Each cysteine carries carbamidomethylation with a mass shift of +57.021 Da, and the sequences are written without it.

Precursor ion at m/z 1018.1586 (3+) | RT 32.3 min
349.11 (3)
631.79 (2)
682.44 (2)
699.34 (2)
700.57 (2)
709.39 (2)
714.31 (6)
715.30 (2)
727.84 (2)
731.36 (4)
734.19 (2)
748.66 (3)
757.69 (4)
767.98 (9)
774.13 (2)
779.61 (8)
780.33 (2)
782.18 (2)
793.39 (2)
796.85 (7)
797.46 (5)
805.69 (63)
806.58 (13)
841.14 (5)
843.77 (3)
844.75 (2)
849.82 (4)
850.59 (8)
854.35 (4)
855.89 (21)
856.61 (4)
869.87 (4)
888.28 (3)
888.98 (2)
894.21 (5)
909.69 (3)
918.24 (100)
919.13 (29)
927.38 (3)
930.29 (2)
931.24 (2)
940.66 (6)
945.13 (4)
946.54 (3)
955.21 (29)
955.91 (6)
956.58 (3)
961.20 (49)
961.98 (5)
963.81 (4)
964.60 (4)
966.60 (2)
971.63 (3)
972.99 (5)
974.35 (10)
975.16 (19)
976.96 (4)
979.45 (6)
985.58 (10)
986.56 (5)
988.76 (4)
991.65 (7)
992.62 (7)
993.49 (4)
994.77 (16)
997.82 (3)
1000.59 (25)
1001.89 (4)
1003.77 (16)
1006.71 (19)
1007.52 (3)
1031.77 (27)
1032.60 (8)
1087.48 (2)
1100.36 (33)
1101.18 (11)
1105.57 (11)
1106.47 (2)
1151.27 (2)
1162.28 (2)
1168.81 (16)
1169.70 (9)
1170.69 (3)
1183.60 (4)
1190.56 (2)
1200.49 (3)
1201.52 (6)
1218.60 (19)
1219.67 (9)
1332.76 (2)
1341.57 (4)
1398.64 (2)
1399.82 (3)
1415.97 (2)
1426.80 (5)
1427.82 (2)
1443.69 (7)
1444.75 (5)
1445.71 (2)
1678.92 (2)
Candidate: GDTVDNDHHNLPGAPPPGMFLRPAHSFR (high)
Mods: none | Monoisotopic mass: 3051.4522 Da | Precursor error: +0.6 ppm | Intensity explained: 47% | Bond coverage: 10 of 27 | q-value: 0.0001
Assignments: 714.31 y(6), 715.30 y(6) isotope, 779.61 y(21)+++, 805.69 y(14)++, 841.14 y(15)++, 854.35 b(8), 855.89 y(23)+++, 918.24 y(17)++, 961.20 y(26)+++, 974.35 b(9)-NH3 or y(18)++, 1031.77 y(19)++, 1100.36 y(20)++, 1105.57 b(10), 1106.47 b(10) isotope, 1168.81 y(21)++, 1200.49 b(11)-H2O, 1201.52 b(11)-NH3, 1218.60 b(11) or b(23)++, 1443.69 b(14), 1444.75 b(14) isotope

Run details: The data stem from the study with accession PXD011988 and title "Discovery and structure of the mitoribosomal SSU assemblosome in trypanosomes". Sample origin: Trypanosoma brucei brucei TREU927. Conditions of this sample: strain: TREU927; material: affinity-purified mitoribosomal small subunit assembly intermediate. Enzyme used for proteolysis: trypsin. The instrument was LTQ Orbitrap Elite. Fragment m/z values are accurate only to about 0.5.